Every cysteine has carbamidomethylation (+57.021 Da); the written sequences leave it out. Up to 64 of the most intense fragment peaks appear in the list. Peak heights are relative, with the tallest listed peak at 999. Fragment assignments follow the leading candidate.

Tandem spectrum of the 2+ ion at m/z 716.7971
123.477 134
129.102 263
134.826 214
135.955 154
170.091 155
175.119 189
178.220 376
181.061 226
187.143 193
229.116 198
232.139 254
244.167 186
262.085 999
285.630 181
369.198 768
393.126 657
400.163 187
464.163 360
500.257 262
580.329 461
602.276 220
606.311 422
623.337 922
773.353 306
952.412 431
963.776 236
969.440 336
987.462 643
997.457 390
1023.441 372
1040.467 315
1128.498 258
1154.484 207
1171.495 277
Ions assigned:
| m/z | ion |
|---|---|
| 175.12 | y1+ |
| 232.14 | y2+ |
| 369.20 | y3+ |
| 623.34 | y5+ |
| 1040.47 | y9+ |
| 262.09 | b2+ |
| 393.13 | b3+ |
| 464.16 | b4+ |
| 606.31 | y5-NH3+ |
| 952.41 | y8-NH3+ |
| 1023.44 | y9-NH3+ |
| 1154.48 | y10-NH3+ |
| 400.16 | b4-CH4SO+ |
Best match: NM[Oxidation]MAACDPR[Deamidated]HGR
P(correct): 0.70
Alternatives: none

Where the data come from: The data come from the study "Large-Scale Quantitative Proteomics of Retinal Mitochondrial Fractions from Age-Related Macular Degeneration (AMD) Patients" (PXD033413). Organism: Homo sapiens. Sample details: material: retinal pigment epithelium, organelle-enriched fraction; clinical group: early AMD (Minnesota Grading System stage 2). The digest was prepared with trypsin. Instrument used: Orbitrap Fusion Lumos.